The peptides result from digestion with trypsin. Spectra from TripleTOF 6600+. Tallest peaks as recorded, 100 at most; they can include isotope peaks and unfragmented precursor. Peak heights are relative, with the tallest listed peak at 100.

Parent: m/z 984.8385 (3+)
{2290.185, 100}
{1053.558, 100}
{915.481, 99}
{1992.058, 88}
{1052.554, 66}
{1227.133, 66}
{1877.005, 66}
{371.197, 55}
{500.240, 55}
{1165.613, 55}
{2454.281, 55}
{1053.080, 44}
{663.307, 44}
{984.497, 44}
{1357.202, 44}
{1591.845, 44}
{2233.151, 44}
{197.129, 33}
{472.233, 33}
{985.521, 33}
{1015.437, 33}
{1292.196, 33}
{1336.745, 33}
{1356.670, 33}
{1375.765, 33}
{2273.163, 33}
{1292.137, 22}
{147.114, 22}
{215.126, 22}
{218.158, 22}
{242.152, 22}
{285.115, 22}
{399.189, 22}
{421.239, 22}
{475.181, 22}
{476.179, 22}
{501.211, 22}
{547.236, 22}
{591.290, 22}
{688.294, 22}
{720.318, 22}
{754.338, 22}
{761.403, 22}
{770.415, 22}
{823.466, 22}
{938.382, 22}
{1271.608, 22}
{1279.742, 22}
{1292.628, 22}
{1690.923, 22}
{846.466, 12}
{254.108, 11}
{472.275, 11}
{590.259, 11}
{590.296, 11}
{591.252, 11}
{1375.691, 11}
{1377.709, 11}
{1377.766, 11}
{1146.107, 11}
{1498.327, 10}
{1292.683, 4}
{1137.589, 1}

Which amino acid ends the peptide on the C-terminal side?
K (lysine).

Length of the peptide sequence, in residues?
A total of 29 residues.

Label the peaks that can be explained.
147.114 → y1
197.129 → int(PV)
242.152 → b3
371.197 → b4
500.240 → b5
663.307 → b6
720.318 → b7
915.481 → y9
1052.554 → y10
1053.080 → y21^2
1165.613 → y11
1227.133 → y24^2
1591.845 → y16
1690.923 → y17
1877.005 → y19
1992.058 → y20
2233.151 → y22
2273.163 → y23-NH3
2290.185 → y23

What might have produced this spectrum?
AAVEEYGQLDSVVANAGILHPVDTVADAK
Confidence: high, 99%

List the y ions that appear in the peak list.
y1, y9, y10, y11, y16, y17, y19, y20, y21, y22, y23 and y24.

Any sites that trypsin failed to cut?
No site was missed.

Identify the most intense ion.
The peak at m/z 2290.185 comes from y23, that is, the last 23 residues (GQLDSVVANAGILHPVDTVADAK), charge 1+.

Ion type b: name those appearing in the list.
b3, b4, b5, b6 and b7.